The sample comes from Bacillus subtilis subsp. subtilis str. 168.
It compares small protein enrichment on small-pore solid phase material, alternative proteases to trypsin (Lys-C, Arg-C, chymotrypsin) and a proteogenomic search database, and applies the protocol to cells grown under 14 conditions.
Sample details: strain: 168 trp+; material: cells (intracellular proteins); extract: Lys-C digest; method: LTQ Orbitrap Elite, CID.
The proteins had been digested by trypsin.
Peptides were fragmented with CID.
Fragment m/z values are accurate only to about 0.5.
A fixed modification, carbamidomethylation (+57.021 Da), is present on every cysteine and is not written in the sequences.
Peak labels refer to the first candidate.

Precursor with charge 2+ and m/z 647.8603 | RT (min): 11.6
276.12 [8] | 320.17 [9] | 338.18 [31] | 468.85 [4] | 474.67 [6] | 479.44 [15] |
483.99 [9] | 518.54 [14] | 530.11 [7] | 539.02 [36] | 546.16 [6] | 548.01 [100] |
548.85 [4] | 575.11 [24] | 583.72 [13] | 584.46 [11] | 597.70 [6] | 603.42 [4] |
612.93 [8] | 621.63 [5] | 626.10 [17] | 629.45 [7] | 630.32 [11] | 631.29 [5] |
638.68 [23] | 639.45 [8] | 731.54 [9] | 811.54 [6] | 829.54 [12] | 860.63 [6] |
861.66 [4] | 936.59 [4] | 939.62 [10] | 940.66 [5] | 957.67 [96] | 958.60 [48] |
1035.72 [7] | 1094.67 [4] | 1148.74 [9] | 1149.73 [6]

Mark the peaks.
y9++ (548.01), y8 (957.67), y8 isotope (958.60), y9-H2O++ (539.02), b3 (338.18), b10++ (575.11), y8++ (479.44), b9++ (518.54), y8-H2O (939.62), y6 (731.54), b3-H2O (320.17), b10 (1148.74), b9 (1035.72), b10 isotope (1149.73), y7 (860.63), y10++ (597.70), b8 (936.59), b8++ (468.85), y9 (1094.67)

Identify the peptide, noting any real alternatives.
{"TVHPESREVLK": "secure"}